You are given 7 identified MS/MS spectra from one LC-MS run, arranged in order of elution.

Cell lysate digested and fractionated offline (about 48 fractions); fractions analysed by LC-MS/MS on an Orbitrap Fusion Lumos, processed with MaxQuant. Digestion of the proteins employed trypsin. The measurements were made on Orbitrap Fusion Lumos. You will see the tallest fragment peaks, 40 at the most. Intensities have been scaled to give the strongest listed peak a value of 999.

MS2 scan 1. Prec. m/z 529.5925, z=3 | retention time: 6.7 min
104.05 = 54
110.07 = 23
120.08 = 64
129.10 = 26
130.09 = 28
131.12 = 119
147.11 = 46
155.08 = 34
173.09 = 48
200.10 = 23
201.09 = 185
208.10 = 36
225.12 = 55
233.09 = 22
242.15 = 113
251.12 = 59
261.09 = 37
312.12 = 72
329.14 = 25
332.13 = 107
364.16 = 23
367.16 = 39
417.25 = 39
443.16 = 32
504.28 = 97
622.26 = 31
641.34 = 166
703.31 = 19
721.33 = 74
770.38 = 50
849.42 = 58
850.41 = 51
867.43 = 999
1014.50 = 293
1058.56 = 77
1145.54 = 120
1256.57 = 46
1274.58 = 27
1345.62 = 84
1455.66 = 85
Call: IQAEMFPEHSGNVK [0.99]
Mods: none
Bond coverage: 10 of 13
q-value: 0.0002
Residues the ladder does not order: I1-Q2, G11-V13
Peak labels: M immonium (104.05) | H immonium (110.07) | F immonium (120.08) | y1-H2O (129.10) | y1-NH3 (130.09) | y1 (147.11) | int AE-CO (173.09) | int QA (200.10) | int AE (201.09) | b2-NH3 (225.12) | int EM-CO (233.09) | b2 (242.15) | int EM (261.09) | int QAE (329.14) | int AEM (332.13) | int PEH (364.16) | y4 (417.25) | y5 (504.28) | int PEHSGN (622.26) | y6 (641.34) | b6-NH3 (703.31) | y7 (770.38) | y8-H2O (849.42) | y8-NH3 (850.41) | y8 (867.43) | y9 (1014.50) | y10 (1145.54) | y11-H2O (1256.57) | y11 (1274.58) | y12 (1345.62) | y13-H2O (1455.66)

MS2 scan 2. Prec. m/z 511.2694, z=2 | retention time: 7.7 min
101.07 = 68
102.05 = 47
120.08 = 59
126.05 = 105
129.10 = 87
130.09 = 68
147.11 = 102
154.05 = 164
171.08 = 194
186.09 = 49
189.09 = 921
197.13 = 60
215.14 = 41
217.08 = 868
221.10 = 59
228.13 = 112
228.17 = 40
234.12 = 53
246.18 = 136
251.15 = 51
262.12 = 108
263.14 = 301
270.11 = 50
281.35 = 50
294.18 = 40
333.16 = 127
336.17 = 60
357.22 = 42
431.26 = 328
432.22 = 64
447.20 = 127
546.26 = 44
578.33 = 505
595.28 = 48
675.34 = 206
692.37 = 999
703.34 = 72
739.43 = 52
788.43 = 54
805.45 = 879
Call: SEINFGQVK [0.99]
Mods: none
Bond coverage: 6 of 8
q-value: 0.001
Residues the ladder does not order: S1-E2, G6-Q7
Peak labels: Q immonium (101.07) | E immonium (102.05) | F immonium (120.08) | y1-H2O (129.10) | y1-NH3 (130.09) | y1 (147.11) | int GQ (186.09) | a2 (189.09) | b2 (217.08) | int IN (228.13) | y2-H2O (228.17) | int NF-CO (234.12) | y2 (246.18) | int NF (262.12) | int FGQ (333.16) | y3-NH3 (357.22) | y4 (431.26) | int NFGQ (447.20) | y5 (578.33) | y6-NH3 (675.34) | y6 (692.37) | y7-NH3 (788.43) | y7 (805.45)

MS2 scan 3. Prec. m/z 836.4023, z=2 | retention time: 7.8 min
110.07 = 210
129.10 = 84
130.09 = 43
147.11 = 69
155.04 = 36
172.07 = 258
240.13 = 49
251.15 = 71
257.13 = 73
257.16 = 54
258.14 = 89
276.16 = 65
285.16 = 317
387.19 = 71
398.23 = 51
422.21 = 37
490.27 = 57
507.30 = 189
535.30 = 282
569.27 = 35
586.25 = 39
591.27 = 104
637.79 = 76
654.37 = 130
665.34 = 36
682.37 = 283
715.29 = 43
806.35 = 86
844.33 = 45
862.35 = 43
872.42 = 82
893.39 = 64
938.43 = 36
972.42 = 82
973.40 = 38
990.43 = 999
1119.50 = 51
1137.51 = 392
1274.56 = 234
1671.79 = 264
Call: GNLLHFPSSQGEEEK [0.99]
Mods: none
Bond coverage: 10 of 14
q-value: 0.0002
Residues the ladder does not order: G1-N2, S9-Q10, G11-E13
Peak labels: H immonium (110.07) | y1-H2O (129.10) | y1-NH3 (130.09) | y1 (147.11) | b2-NH3 (155.04) | b2 (172.07) | int LH (251.15) | a3 (257.16) | y2-H2O (258.14) | y2 (276.16) | b3 (285.16) | y3-H2O (387.19) | a5 (507.30) | b5 (535.30) | int PSSQGE (586.25) | y5 (591.27) | y11++ (637.79) | a6 (654.37) | b6-NH3 (665.34) | b6 (682.37) | y7 (806.35) | y8 (893.39) | y9-H2O (972.42) | y9-NH3 (973.40) | y9 (990.43) | y10-H2O (1119.50) | y10 (1137.51) | y11 (1274.56) | p (1671.79)

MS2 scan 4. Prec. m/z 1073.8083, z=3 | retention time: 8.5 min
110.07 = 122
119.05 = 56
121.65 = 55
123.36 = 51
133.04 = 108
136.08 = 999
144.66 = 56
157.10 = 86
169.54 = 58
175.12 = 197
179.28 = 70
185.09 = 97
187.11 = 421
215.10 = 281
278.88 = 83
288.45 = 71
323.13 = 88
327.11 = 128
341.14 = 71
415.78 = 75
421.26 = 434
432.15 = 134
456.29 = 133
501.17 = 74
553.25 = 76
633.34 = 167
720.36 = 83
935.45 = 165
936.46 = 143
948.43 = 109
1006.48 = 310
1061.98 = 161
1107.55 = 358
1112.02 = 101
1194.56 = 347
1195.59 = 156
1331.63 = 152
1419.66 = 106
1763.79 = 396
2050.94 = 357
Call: DVYPSC(cam)SSTTASTVGNSSSHSTASQSPDFVR [0.90]
Mods: carbamidomethylation on C6
Bond coverage: 13 of 30
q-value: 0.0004
Residues the ladder does not order: D1-V2, Y3-T9, T10-A11, S12-V14, G15-S19, S24-Q25, P27-D28, F29-V30
Peak labels: H immonium (110.07) | C(cam) immonium (133.04) | Y immonium (136.08) | int VG (157.10) | y1 (175.12) | int PS (185.09) | a2 (187.11) | b2 (215.10) | y3 (421.26) | int PSC(cam)S (432.15) | y5 (633.34) | y6 (720.36) | y8 (935.45) | y9 (1006.48) | y10 (1107.55) | y22++ (1112.02) | y11 (1194.56) | y12 (1331.63) | y17 (1763.79) | y20 (2050.94)

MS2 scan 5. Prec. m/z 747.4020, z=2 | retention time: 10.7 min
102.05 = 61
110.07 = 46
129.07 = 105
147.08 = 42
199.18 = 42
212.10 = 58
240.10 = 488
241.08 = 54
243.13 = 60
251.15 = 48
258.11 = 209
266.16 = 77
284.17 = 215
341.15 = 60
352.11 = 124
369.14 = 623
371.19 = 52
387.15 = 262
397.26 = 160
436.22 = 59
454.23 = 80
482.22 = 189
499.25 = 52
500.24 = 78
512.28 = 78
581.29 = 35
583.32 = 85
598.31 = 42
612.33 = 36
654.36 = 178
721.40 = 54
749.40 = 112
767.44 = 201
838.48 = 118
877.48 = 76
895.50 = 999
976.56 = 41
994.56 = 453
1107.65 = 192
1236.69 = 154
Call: LEEAGRALYSLGSK [0.90]
Mods: none
Bond coverage: 5 of 13
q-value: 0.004
Residues the ladder does not order: L1-E2, E3-G5, Y9-K14
Peak labels: E immonium (102.05) | int EAG-H2O (240.10) | b2 (243.13) | int EAG (258.11) | int EEAG (387.15) | b5-H2O (482.22) | b5 (500.24) | y6 (654.36) | y7 (767.44) | y8 (838.48) | y9-H2O (976.56) | y9 (994.56)

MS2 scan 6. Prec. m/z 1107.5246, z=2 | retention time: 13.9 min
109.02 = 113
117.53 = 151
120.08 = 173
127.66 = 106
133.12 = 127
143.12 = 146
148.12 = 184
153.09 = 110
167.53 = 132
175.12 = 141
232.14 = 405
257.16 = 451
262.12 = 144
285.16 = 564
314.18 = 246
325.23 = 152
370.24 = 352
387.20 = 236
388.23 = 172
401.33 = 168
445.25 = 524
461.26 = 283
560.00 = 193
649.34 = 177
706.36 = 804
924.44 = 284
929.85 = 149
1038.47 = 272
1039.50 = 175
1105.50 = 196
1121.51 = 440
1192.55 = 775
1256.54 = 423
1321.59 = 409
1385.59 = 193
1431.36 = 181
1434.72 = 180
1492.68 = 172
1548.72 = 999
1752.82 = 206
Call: IGGGIGFGGLEAM(ox)NSMGGFGGVGR [0.90]
Mods: oxidation on M13
Bond coverage: 11 of 23
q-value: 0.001
Residues the ladder does not order: I1-G4, I5-L10, A12-M13, S15-M16, G18-F19, G21-V22
Peak labels: F immonium (120.08) | a2 (143.12) | y1 (175.12) | y2 (232.14) | a4 (257.16) | int GFG (262.12) | b4 (285.16) | y3-NH3 (314.18) | y4 (388.23) | y5 (445.25) | y7 (649.34) | y8 (706.36) | y10 (924.44) | y11 (1038.47) | y12-CH4SO (1121.51) | y13-CH4SO (1192.55) | y13 (1256.54) | y14-CH4SO (1321.59) | y14 (1385.59) | y17-CH4SO (1548.72) | y19-CH4SO (1752.82)

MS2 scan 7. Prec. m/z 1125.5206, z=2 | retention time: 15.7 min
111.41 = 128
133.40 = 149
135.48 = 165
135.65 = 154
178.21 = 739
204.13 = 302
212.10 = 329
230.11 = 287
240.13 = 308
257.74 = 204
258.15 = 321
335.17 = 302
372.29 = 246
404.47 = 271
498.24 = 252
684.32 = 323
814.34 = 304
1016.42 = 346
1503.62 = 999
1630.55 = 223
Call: LGSLTQFPNFETAC(cam)WYMGK [0.90]
Mods: carbamidomethylation on C14
Bond coverage: 7 of 18
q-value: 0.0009
Residues the ladder does not order: L1-S3, L4-F7, P8-E11, T12-C14, G18-K19
Peak labels: y2 (204.13) | int PN (212.10) | int TQ (230.11) | b3-H2O (240.13) | b3 (258.15) | y3 (335.17) | y4 (498.24) | y5 (684.32) | y8 (1016.42) | y12 (1503.62)